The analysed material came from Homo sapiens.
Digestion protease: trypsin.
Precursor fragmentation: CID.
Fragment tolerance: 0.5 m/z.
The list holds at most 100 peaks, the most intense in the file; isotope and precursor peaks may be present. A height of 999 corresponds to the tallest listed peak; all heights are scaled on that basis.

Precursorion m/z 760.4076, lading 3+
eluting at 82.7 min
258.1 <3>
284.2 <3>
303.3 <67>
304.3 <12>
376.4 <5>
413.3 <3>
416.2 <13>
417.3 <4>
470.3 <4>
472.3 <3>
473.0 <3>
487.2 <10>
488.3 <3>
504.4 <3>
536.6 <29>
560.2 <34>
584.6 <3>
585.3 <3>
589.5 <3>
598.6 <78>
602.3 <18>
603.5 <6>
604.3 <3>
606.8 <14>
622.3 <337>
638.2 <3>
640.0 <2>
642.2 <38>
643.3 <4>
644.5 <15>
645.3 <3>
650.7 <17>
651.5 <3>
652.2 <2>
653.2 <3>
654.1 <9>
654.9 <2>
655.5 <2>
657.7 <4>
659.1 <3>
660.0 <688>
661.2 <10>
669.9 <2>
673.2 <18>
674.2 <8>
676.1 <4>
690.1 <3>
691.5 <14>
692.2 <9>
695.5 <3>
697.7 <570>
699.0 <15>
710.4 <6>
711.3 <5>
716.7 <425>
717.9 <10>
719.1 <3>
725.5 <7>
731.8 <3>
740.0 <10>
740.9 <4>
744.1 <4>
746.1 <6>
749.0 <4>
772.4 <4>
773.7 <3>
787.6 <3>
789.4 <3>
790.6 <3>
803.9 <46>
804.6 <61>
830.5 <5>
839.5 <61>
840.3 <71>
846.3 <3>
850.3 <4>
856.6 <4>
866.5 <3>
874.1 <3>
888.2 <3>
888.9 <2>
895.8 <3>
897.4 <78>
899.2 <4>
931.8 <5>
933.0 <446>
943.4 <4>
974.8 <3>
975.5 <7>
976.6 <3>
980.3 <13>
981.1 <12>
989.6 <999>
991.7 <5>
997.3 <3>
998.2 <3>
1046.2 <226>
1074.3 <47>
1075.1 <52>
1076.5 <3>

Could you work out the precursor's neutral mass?
Applying (m/z − 1.00728) × 3 yields 2278.201 Da.

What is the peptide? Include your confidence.
[+229.1629]-LLEMNLMHAPQVADAILGN
Assignment confidence: 0.99

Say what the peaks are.
303.3: y3
642.2: b9++
803.9: b12++
897.4: b14++
1074.3: b18++

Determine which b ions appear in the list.
b9, b12, b14 and b18.

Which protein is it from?
Clathrin heavy chain 1 (CLTC, Q00610), residues 584 to 602.

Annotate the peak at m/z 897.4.
Peak at m/z 897.4, assigned b14++: the first 14 residues (LLEMNLMHAPQVAD), charge 2+.

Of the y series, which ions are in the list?
y3.